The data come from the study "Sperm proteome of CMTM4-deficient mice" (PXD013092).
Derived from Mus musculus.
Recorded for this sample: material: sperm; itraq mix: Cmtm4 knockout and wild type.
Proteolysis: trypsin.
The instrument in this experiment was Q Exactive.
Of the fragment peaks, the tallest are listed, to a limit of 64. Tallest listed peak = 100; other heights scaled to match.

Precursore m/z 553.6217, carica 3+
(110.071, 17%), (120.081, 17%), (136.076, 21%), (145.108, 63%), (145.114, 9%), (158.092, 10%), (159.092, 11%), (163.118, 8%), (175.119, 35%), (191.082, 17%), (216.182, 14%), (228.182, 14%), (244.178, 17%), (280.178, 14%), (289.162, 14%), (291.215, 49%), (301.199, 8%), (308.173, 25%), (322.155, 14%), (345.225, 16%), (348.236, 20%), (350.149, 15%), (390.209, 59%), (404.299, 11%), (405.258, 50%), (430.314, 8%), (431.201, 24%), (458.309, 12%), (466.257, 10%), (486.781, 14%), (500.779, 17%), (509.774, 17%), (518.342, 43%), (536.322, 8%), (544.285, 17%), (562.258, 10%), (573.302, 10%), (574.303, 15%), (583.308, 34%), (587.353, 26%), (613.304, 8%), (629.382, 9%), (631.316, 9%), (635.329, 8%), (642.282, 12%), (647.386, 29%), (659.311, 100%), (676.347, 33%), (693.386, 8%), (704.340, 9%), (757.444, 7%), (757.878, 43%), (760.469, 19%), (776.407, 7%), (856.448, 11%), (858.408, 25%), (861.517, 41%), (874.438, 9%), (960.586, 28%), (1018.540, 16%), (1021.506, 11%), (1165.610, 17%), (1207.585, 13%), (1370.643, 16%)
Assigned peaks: 120.081 F immonium, 136.076 Y immonium, 145.108 whole tag, 158.092 y1-NH3, 159.092 W immonium, 175.119 y1, 280.178 a1, 308.173 b1, 390.209 y3, 466.257 y7++, 500.779 b5++, 509.774 y8++, 562.258 y5, 574.303 y9-H2O++, 583.308 y9++, 635.329 b8++, 642.282 y6-NH3, 659.311 y6, 676.347 y10++, 693.386 int WFSK[+144.1021], 1018.540 y8, 1165.610 y9
Call: [+144.1021]-YWFSK[+144.1021]PGDQSR (0.99)
Mass error: -1.4 ppm
Explained intensity: 42%
Backbone bonds with an ion: 8 of 10
Species: Mus musculus
Observed mass: 1657.843 Da
Residues the ladder does not order: G7-D8, Q9-S10